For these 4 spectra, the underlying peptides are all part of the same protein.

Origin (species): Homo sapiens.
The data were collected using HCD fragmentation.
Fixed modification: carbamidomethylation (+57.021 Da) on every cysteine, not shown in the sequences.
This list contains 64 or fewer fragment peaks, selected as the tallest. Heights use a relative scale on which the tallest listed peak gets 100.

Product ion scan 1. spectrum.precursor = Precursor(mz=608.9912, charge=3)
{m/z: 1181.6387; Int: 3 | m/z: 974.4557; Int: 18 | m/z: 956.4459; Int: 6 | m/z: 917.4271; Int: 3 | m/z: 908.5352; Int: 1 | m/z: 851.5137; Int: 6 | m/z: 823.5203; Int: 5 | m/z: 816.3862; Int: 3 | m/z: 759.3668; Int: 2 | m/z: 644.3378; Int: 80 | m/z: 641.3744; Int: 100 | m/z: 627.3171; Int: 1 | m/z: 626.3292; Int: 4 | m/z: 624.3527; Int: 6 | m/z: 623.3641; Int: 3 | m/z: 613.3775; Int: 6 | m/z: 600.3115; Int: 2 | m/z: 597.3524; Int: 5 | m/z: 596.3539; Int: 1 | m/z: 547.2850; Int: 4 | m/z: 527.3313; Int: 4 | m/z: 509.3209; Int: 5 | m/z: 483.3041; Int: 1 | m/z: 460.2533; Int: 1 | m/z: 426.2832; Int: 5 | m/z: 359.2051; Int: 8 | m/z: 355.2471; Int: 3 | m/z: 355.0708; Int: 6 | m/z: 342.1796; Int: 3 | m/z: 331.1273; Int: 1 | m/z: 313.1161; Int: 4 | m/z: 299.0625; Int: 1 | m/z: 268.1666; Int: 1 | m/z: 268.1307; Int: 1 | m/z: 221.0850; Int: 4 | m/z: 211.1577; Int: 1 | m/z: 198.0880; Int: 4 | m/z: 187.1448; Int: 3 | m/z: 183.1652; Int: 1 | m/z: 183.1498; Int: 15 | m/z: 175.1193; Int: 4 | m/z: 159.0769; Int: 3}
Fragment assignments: 175.1193: y1 +R | 359.2051: y3 +PS | 460.2533: y4 +T | 547.2850: y5 +S | 644.3378: y6 +P | 759.3668: y7 +D | 816.3862: y8 +G | 917.4271: y9 +T | 974.4557: y10 +G | 355.2471: b3 +RVV | 426.2832: b4 +A | 527.3313: b5 +T | 641.3744: b6 +N | 851.5137: b8 +PI | 908.5352: b9 +G | 1181.6387: b12 +TGD | 342.1796: y3-NH3 | 626.3292: y6-H2O | 627.3171: y6-NH3 | 956.4459: y10-H2O | 509.3209: b5-H2O | 623.3641: b6-H2O | 624.3527: b6-NH3 | 613.3775: a6 | 823.5203: a8 | 159.0769: int(GT) | 268.1666: int(PIG) | 331.1273: int(GTGD)
Putative peptide: RVVATNPIGTGDPSTPSR [99%]

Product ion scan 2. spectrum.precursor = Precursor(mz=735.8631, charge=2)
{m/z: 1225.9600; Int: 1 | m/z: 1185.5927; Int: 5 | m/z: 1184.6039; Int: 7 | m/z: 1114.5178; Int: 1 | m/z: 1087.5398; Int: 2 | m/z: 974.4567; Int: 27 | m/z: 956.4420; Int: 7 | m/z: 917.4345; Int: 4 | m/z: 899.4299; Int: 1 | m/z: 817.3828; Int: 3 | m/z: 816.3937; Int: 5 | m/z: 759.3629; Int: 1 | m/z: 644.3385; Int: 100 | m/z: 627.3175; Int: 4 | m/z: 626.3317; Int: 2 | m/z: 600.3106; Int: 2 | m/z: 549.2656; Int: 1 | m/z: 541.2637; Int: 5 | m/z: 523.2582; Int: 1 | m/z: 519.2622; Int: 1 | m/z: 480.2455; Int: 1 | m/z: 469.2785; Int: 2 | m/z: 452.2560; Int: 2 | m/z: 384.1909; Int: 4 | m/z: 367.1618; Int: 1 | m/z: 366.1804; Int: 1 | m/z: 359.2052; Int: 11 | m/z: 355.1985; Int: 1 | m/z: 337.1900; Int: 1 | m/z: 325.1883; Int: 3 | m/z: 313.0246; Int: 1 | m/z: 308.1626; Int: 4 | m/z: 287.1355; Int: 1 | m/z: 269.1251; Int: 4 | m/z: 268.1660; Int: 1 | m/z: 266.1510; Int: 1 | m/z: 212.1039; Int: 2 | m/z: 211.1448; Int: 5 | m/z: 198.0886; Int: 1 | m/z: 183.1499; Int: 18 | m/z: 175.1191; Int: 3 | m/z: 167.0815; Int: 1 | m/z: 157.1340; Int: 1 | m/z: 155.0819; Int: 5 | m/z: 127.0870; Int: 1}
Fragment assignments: 175.1191: y1 +R | 359.2052: y3 +PS | 644.3385: y6 +PST | 759.3629: y7 +D | 816.3937: y8 +G | 917.4345: y9 +T | 974.4567: y10 +G | 1087.5398: y11 +I | 1184.6039: y12 +P | 287.1355: b3 +ATN | 384.1909: b4 +P | 626.3317: y6-H2O | 627.3175: y6-NH3 | 899.4299: y9-H2O | 956.4420: y10-H2O | 155.0819: b2-H2O | 269.1251: b3-H2O | 366.1804: b4-H2O | 367.1618: b4-NH3 | 480.2455: b5-NH3 | 183.1499: int(PI-CO) | 211.1448: int(PI) | 212.1039: int(NP) | 268.1660: int(PIG) | 325.1883: int(NPI) | 541.2637: int(PIGTGD)
Putative peptide: ATNPIGTGDPSTPSR [99%]

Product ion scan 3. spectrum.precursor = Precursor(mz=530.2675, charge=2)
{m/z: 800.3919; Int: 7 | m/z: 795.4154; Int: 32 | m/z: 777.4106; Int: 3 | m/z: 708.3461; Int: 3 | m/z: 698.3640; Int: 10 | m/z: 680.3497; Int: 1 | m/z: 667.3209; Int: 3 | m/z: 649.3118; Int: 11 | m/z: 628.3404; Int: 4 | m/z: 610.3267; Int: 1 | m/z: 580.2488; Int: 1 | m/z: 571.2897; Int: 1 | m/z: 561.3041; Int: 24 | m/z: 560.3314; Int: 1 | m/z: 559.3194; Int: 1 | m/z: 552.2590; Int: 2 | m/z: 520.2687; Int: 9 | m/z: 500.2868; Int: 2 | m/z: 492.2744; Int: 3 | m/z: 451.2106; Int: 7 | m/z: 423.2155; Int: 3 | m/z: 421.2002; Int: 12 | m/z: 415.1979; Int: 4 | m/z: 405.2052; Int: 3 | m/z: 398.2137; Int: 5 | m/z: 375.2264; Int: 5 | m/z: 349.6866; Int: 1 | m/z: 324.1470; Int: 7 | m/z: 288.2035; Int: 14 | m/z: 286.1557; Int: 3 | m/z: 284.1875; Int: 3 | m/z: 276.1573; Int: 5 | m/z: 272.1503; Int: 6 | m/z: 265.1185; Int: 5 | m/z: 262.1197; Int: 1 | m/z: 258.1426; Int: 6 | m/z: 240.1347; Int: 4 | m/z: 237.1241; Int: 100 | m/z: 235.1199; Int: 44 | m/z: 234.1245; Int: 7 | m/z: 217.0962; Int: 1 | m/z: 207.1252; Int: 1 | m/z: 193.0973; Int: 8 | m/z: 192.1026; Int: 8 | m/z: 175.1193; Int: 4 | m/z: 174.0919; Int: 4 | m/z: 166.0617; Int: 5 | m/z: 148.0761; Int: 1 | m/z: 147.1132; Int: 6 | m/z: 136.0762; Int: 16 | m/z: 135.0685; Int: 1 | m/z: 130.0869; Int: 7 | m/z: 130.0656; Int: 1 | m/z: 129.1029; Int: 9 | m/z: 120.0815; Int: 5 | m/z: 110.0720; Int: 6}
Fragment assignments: 147.1132: y1 +K | 276.1573: y2 +E | 375.2264: y3 +V | 561.3041: y4 +W | 698.3640: y5 +H | 349.6866: y5^2 | 795.4154: y6 +P | 398.2137: y6^2 | 265.1185: b2 +TY | 129.1029: y1-H2O | 130.0869: y1-NH3 | 258.1426: y2-H2O | 272.1503: y4-H2O^2 | 680.3497: y5-H2O | 777.4106: y6-H2O | 237.1241: a2 | 207.1252: int(PH-CO) | 235.1199: int(PH) | 286.1557: int(WV) | 324.1470: int(HW) | 415.1979: int(WVE) | 421.2002: int(PHW) | 423.2155: int(HWV) | 520.2687: int(PHWV) | 552.2590: int(HWVE) | 649.3118: int(PHWVE) | 110.0720: H immonium | 136.0762: Y immonium
Putative peptide: TYPHWVEK [99%]

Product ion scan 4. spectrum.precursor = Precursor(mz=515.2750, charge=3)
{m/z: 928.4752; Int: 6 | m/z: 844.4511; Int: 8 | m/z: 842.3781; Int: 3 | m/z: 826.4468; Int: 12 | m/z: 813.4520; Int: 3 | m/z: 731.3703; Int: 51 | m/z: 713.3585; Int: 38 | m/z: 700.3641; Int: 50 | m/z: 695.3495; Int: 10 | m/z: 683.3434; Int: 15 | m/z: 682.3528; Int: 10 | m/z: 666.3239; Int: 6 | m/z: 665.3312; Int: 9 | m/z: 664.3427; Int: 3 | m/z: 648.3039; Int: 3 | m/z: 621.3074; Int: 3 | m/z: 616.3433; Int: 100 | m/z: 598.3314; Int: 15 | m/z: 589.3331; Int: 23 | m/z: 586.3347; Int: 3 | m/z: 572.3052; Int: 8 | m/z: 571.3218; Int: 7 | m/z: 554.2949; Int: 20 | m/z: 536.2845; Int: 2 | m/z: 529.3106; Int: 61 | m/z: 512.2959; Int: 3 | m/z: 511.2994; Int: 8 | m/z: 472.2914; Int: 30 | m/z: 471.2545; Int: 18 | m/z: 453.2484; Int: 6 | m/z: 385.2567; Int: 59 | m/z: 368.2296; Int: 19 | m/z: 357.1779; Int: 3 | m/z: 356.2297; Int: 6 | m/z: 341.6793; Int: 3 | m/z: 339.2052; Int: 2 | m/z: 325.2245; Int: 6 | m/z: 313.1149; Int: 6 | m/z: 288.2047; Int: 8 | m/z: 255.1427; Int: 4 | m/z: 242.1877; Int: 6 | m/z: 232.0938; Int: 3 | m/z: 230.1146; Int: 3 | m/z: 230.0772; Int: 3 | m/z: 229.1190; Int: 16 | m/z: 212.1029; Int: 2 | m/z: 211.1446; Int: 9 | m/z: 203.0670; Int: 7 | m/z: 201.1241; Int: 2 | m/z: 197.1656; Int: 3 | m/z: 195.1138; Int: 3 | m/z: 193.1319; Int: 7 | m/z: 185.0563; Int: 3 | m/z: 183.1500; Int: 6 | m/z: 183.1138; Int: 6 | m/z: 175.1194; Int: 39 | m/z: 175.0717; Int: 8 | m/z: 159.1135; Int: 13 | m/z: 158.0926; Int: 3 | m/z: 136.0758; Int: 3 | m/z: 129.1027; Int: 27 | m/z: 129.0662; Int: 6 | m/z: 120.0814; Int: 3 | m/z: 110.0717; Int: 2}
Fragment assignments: 175.1194: y1 +R | 288.2047: y2 +L | 385.2567: y3 +P | 193.1319: y3^2 | 472.2914: y4 +S | 529.3106: y5 +G | 616.3433: y6 +S | 731.3703: y7 +D | 844.4511: y8 +L | 242.1877: b2 +KL | 356.2297: b3 +N | 471.2545: b4 +D | 572.3052: b5 +T | 700.3641: b6 +Q | 813.4520: b7 +L | 928.4752: b8 +D | 158.0926: y1-NH3 | 368.2296: y3-NH3 | 511.2994: y5-H2O | 598.3314: y6-H2O | 713.3585: y7-H2O | 826.4468: y8-H2O | 339.2052: b3-NH3 | 453.2484: b4-H2O | 554.2949: b5-H2O | 682.3528: b6-H2O | 683.3434: b6-NH3 | 341.6793: b6-H2O^2 | 175.0717: int(DS-CO) | 183.1500: int(PL-CO) | 185.0563: int(DS-H2O) | 201.1241: int(LD-CO) | 203.0670: int(DS) | 211.1446: int(PL) | 212.1029: int(TQ-H2O) | 229.1190: int(LD) | 230.0772: int(ND) | 230.1146: int(TQ) | 232.0938: int(SGS) | 357.1779: int(QLD)
Putative peptide: KLNDTQLDSGSPLR [99%]

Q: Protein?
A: Contactin-5 (CNTN5, O94779).

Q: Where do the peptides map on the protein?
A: TYPHWVEK (388-395), KLNDTQLDSGSPLR (395-408), RVVATNPIGTGDPSTPSR (747-764), ATNPIGTGDPSTPSR (750-764).

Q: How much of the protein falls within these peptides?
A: 39 of 1100 amino acid residues (4%).